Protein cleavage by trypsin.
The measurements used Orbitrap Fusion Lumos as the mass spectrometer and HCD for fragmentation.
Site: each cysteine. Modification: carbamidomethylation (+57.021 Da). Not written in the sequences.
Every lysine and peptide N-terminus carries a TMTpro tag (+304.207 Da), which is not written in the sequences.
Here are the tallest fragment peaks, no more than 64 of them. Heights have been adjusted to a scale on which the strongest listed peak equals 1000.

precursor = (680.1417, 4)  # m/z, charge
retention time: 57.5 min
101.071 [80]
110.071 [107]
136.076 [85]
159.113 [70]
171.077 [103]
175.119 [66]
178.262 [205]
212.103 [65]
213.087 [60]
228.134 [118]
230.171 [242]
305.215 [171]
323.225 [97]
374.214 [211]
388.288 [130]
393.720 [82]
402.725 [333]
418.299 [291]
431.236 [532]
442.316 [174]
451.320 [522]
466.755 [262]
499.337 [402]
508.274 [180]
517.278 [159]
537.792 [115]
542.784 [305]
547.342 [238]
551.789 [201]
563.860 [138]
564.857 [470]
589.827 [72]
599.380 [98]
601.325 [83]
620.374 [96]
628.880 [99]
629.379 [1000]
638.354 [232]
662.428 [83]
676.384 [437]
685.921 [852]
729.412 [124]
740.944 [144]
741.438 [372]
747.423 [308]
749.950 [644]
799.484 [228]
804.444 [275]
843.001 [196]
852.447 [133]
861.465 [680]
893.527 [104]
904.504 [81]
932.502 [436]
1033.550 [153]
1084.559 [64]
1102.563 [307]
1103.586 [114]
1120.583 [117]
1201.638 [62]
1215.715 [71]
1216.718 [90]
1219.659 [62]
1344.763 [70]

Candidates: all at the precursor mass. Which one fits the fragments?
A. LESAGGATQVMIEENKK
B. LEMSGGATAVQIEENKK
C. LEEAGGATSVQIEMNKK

C fits best. b and y ions with a match: 6 for A, 6 for B and 20 for C.

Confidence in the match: near certain, 99%
Fragment matches: 451.320 y1, 442.316 y2 2+, 499.337 y3 2+, 564.857 y4 2+, 629.379 y5 2+, 685.921 y6 2+, 749.950 y7 2+, 799.484 y8 2+, 843.001 y9 2+, 893.527 y10 2+, 418.299 b1, 547.342 b2, 676.384 b3, 747.423 b4, 804.444 b5, 861.465 b6, 932.502 b7, 1033.550 b8, 1120.583 b9, 1219.659 b10, 620.374 y5-H2O 2+, 740.944 y7-H2O 2+, 741.438 y7-NH3 2+, 729.412 b4-H2O, 1102.563 b9-H2O, 1201.638 b10-H2O, 904.504 a7, 228.134 int(VQ), 101.071 immonium Q, 305.215 whole tag